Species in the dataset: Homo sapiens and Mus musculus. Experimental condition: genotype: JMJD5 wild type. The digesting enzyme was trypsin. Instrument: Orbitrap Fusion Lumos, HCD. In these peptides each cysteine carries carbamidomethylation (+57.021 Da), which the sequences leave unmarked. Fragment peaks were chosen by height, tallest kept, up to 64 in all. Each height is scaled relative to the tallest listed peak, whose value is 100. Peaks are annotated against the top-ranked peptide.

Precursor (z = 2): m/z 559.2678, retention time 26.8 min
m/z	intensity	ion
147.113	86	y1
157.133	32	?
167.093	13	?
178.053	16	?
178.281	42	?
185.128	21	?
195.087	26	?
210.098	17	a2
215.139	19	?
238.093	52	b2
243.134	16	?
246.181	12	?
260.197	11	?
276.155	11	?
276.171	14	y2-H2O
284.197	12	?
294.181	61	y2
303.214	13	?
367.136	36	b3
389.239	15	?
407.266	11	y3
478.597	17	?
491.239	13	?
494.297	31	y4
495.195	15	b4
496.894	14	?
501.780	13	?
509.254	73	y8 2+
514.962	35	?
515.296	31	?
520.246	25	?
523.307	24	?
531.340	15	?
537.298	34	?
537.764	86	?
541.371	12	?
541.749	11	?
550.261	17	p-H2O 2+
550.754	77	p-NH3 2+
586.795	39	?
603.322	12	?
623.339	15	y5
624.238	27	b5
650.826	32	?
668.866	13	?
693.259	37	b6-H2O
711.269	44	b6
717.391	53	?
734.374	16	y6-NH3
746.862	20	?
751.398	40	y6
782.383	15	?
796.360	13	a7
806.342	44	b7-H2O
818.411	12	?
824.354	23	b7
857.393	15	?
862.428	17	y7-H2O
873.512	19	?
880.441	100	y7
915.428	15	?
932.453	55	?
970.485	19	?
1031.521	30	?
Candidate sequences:
1. (carb)-GHEQESLFK (0.90)
PTMs: carbamylation on the N-terminus
Calculated monoisotopic mass: 1116.5200 Da
Precursor error: +0.9 ppm
Intensity explained: 48%
Bond coverage: 8 of 8